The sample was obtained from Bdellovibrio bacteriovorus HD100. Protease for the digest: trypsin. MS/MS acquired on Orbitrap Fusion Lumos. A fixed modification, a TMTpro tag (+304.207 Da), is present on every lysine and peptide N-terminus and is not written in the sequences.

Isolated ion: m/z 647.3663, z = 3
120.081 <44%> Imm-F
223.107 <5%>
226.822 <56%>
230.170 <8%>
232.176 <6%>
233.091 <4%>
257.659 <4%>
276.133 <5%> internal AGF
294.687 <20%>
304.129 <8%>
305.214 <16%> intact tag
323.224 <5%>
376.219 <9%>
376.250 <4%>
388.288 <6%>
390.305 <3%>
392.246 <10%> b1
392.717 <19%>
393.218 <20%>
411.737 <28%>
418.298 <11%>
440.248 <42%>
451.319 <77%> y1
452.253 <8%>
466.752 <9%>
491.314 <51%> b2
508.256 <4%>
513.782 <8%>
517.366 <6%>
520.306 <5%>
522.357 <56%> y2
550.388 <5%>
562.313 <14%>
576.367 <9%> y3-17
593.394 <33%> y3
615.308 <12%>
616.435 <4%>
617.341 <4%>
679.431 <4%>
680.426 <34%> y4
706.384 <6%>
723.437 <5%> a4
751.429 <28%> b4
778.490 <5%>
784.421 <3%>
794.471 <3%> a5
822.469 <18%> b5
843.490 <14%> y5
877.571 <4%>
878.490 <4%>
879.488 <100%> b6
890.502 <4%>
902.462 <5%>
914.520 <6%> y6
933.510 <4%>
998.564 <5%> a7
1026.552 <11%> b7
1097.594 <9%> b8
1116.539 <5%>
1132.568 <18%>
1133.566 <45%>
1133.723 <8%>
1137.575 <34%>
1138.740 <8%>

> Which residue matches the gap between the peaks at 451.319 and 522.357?
With a residue mass of 71.037, alanine (A) matches the gap of 71.038.

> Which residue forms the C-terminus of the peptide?
Lysine (K)

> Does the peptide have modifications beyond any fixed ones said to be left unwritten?
Modifications to report: none.

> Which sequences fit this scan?
SVPYAGFAYSAAK (0.99)

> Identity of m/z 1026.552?
The m/z 1026.552 peak is b7, meaning the first 7 residues (SVPYAGF), charge 1+.

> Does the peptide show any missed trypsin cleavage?
Zero missed sites.

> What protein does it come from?
Cell wall surface anchor family protein (Bd0884, Q6MPH0), residues 146 to 158.